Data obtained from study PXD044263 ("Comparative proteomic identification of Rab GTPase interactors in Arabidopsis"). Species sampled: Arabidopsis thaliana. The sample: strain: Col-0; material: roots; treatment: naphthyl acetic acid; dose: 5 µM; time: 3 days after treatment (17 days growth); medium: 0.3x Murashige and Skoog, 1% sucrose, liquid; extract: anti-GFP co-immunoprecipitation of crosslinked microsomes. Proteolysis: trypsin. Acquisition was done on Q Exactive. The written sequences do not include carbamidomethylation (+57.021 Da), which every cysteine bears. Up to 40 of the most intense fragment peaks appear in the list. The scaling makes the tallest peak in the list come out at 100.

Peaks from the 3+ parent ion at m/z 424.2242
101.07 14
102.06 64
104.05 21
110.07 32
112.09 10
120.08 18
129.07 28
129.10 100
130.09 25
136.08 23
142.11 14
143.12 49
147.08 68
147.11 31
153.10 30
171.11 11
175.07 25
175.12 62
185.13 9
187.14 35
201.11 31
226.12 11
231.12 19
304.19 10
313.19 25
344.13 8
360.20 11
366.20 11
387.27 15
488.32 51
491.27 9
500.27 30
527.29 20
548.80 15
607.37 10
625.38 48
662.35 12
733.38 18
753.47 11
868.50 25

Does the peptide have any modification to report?
No.

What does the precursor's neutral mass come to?
1269.651 Da, i.e. (m/z − 1.00728) × 3.

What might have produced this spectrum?
SSPMDKHTLVR [99%]

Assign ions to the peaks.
{"immonium M": 104.05, "immonium H": 110.07, "immonium R-17": 112.09, "a2": 147.08, "b2": 175.07, "y1": 175.12, "y5-18^2": 304.19, "y5^2": 313.19, "int(PMD)": 344.13, "y9^3": 366.20, "y3": 387.27, "y4": 488.32, "y8-18^2": 491.27, "y8^2": 500.27, "y9^2": 548.80, "y5-18": 607.37, "y5": 625.38, "y6": 753.47, "y7": 868.50}